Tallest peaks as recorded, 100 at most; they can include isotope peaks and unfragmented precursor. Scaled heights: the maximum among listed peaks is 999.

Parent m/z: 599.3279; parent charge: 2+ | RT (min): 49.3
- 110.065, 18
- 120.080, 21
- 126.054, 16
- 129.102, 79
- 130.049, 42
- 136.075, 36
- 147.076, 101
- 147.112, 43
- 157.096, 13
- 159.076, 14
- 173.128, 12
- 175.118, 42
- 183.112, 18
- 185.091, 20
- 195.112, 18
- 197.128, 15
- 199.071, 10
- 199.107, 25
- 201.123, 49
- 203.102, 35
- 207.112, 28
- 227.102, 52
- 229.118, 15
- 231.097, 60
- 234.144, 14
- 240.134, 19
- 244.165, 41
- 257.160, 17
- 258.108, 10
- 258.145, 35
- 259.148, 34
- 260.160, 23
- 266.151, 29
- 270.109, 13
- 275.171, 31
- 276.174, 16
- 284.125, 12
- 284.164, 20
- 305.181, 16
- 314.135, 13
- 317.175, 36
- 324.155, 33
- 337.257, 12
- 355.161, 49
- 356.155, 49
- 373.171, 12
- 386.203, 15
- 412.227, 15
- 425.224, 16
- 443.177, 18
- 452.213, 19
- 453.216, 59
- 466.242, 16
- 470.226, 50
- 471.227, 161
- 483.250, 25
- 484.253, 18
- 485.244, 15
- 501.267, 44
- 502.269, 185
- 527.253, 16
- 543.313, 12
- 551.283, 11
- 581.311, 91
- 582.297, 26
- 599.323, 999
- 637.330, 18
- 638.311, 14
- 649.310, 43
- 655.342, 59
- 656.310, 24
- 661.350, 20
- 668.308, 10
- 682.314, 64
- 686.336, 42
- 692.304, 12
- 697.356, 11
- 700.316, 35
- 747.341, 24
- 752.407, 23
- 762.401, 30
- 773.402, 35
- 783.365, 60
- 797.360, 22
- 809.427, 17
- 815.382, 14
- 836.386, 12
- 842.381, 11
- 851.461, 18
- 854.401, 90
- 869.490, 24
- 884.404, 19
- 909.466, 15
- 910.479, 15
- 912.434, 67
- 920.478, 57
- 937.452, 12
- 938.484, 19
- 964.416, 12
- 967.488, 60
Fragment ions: 147.076 y1, 260.160 y2, 543.313 y5, 655.342 b7, 851.461 b9, 938.484 b10, 130.049 y1-NH3, 284.164 b3-NH3, 637.330 b7-H2O, 638.311 b7-NH3, 920.478 b10-H2O, 599.323 precursor(2+)
ID: ATKPDAAPVSLQ (0.90)
Formula: C52H88N14O18; Precursor mass error: +1.0 ppm; Intensity explained: 33%; Cleavages seen: 4 of 11; Protein: 40S ribosomal protein S3 (g.14954, A0A1B6GTJ0); Residues: 228-239; Stretches of unproven order: A1-A7, P8-V9
Probably co-isolated: KEPEESPSPESPEEPK (3+, m/z 599.28): 147.112 y1, 244.165 y2, 258.145 b2, 686.336 y6, 700.316 b6, 815.382 y7, 884.404 b8, 912.434 y8

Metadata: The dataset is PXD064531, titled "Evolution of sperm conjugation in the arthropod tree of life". Sample conditions: organism: Cuerna striata; material: spermatostyles (pooled from several males); extract: SDS-PAGE gel slice, in-gel tryptic digest; fraction: gel slice 3. The digest was prepared with trypsin. Acquisition was done on Orbitrap Fusion Lumos.